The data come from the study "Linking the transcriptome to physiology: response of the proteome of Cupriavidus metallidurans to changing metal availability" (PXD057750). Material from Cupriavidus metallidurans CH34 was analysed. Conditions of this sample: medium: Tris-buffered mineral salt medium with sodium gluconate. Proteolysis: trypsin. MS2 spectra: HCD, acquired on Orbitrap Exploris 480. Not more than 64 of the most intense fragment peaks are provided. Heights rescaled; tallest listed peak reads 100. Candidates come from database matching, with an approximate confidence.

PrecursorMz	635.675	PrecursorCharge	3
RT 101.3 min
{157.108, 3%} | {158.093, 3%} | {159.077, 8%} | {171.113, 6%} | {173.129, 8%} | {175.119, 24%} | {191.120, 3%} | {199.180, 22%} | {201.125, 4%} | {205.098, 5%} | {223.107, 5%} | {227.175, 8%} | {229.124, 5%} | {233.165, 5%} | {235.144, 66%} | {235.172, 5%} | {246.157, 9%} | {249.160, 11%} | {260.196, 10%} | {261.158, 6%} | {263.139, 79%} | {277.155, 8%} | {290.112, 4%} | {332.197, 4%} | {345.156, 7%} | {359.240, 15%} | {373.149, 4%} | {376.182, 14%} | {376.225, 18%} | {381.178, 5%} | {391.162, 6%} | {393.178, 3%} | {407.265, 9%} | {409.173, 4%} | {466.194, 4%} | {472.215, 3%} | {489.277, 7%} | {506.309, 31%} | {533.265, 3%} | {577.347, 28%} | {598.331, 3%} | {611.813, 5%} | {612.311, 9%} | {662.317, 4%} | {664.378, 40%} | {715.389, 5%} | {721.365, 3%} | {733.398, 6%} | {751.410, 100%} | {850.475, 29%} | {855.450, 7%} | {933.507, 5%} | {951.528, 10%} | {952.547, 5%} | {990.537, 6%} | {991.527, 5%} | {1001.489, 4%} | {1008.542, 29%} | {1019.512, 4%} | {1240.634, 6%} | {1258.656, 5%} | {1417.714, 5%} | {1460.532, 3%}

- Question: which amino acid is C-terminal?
  R, arginine.

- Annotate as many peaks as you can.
  y1 +R 175.119
y2 +A 246.157
y3 +L 359.240
y4 +F 506.309
y5 +A 577.347
y6 +S 664.378
y7 +S 751.410
y8 +V 850.475
y9 +T 951.528
y10 +G 1008.542
y12 +SY 1258.656
b2 +VY 263.139
b3 +L 376.225
y1-H2O 157.108
y1-NH3 158.093
y4-NH3 489.277
y7-H2O 733.398
y9-H2O 933.507
y10-H2O 990.537
y10-NH3 991.527
y12-H2O 1240.634
a2 235.144
internal GT 159.077
internal IG 171.113
internal TV-CO 173.129
internal LI-CO 199.180
internal TV 201.125
internal LI 227.175
internal FL-CO 233.165
internal YL-CO 249.160
internal FL 261.158
internal YL 277.155
internal AFL 332.197
internal SSAF 393.178
internal GTSY 409.173

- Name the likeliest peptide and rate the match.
  VYLIGTSYGTVSSAFLAR [99%]

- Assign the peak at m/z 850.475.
  The peak at m/z 850.475 comes from y8, that is, the last 8 residues (VSSAFLAR), charge 1+.

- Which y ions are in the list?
  y1, y2, y3, y4, y5, y6, y7, y8, y9, y10 and y12.